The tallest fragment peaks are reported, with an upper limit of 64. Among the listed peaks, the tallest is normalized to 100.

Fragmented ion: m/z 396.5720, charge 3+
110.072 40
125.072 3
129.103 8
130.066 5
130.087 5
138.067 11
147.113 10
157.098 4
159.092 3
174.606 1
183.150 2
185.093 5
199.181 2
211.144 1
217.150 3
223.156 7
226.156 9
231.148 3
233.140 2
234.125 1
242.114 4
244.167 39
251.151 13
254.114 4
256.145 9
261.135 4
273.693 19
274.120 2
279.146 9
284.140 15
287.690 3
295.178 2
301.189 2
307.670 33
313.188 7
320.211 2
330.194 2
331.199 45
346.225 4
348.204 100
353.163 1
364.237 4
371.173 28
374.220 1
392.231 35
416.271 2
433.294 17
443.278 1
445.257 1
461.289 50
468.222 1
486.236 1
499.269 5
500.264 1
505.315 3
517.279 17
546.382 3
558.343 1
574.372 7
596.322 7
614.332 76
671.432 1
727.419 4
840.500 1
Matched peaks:
- 348.204: b3
- 614.332: y5
- 461.289: b4
- 331.199: y3
- 110.072: Imm-H
- 244.167: y2
- 307.670: y5^2
- 371.173: int. PWS
- 517.279: y4
- 433.294: a4
- 284.140: int. PW
- 251.151: int. LH
- 147.113: y1
- 226.156: y2-18
- 256.145: int. PW-28
- 129.103: y1-18
- 223.156: int. LH-28
- 596.322: y5-18
- 574.372: b5
- 313.188: y3-18
- 499.269: y4-18
- 185.093: int. SP
- 130.087: y1-17
- 364.237: int. LHI
- 727.419: y6
- 157.098: y3-18^2
- 159.092: Imm-W
- 546.382: a5
- 287.690: b5^2
- 231.148: b4^2
- 183.150: a2
- 330.194: b3-18
- 274.120: int. WS
- 320.211: a3
- 840.500: y7
- 353.163: int. PWS-18
- 468.222: int. PWSP
- 671.432: b6
- 174.606: b3^2
- 443.278: b4-18
- 211.144: b2
Best hit: PLHILPWSPK
Certainty: 99%
Elemental formula: C59H90N14O12 | Source protein: Pancreatic triacylglycerol lipase (PNLIP, P16233) | Taxon: Homo sapiens | Precursor neutral mass: 1186.694 Da | Residues the ladder does not order: P1-L2

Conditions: Source species: Homo sapiens. Protein digestion was performed with trypsin. MS2 fragmentation method: HCD.